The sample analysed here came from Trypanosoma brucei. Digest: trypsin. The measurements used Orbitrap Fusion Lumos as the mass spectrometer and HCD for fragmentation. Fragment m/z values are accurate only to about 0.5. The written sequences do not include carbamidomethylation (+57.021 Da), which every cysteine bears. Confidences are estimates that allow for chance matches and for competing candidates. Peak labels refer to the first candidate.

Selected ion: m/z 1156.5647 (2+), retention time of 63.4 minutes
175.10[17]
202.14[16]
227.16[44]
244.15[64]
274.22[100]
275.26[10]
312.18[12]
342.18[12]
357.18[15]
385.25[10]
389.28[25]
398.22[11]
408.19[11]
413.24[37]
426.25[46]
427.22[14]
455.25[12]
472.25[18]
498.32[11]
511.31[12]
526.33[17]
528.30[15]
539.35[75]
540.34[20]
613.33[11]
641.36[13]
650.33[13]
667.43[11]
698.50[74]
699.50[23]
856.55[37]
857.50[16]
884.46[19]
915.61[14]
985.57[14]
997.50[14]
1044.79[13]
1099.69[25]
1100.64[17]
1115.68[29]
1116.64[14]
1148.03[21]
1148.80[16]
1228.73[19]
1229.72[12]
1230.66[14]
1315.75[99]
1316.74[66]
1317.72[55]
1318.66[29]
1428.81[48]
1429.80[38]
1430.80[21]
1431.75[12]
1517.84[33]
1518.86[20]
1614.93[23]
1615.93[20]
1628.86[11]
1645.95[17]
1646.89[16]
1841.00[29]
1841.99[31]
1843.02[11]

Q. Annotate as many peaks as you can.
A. 175.10 [y1] | 227.16 [b2-NH3] | 244.15 [b2] | 274.22 [y2] | 357.18 [b3] | 389.28 [y3] | 455.25 [b4-NH3] | 472.25 [b4] | 698.50 [y6] | 699.50 [y6 isotope] | 856.55 [y8] | 857.50 [y8 isotope] | 884.46 [b7] | 985.57 [y9] | 997.50 [b8] | 1099.69 [y10] | 1100.64 [y10 isotope] | 1228.73 [y11] | 1229.72 [y11 isotope] | 1315.75 [y12] | 1316.74 [y12 isotope] | 1428.81 [y13] | 1429.80 [y13 isotope] | 1614.93 [y14] | 1615.93 [y14 isotope] | 1841.00 [y16] | 1841.99 [y16 isotope]

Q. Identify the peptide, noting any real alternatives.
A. DQLDPEWISENEGTPLVDVR
Assignment confidence: firm
Close rivals: nothing close

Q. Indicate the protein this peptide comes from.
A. Dynein heavy chain, putative (Tb11.02.0760, Q386I6), residues 909 to 928.

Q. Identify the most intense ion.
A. m/z 274.22 corresponds to y2, i.e. the last 2 residues (VR), charge 1+.